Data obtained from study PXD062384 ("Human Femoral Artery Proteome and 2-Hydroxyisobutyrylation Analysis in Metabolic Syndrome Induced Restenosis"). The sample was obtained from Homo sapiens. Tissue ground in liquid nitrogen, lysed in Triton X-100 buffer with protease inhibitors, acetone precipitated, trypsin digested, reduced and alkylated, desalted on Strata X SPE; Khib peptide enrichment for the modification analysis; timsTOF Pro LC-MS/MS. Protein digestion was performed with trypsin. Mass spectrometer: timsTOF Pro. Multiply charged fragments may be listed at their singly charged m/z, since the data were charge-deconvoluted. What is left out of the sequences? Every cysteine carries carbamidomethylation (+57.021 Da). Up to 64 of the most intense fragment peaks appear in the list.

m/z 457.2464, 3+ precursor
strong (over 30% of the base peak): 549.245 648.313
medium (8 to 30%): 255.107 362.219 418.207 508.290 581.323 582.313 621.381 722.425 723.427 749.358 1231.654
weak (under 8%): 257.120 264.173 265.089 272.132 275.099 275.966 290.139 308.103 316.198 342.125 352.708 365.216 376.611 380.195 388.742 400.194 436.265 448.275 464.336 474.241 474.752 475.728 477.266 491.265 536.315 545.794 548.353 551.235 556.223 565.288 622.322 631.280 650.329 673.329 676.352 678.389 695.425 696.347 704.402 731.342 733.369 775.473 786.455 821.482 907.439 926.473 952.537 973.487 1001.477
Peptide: KLHELTVMQDR (prob. 0.99)
Chemical formula: C58H100N18O18S
Calculated mass: 1368.7184 Da
Precursor error: -0.7 ppm
Share of listed intensity explained: 55%
Observed mass: 1368.717 Da
Order not fixed by the main ion series: K1-E4, Q9-R11
Matched peaks: [(272.13, "y2-H2O"), (352.71, "b6-H2O++"), (362.22, "b3-NH3"), (380.20, "int LHE"), (400.19, "y3-H2O"), (418.21, "y3"), (491.27, "b4-NH3"), (508.29, "b4"), (549.25, "y4"), (621.38, "b5"), (631.28, "y5-NH3"), (648.31, "y5"), (704.40, "b6-H2O"), (722.43, "b6"), (731.34, "y6-H2O"), (749.36, "y6"), (821.48, "b7"), (952.54, "b8"), (973.49, "y8-H2O")]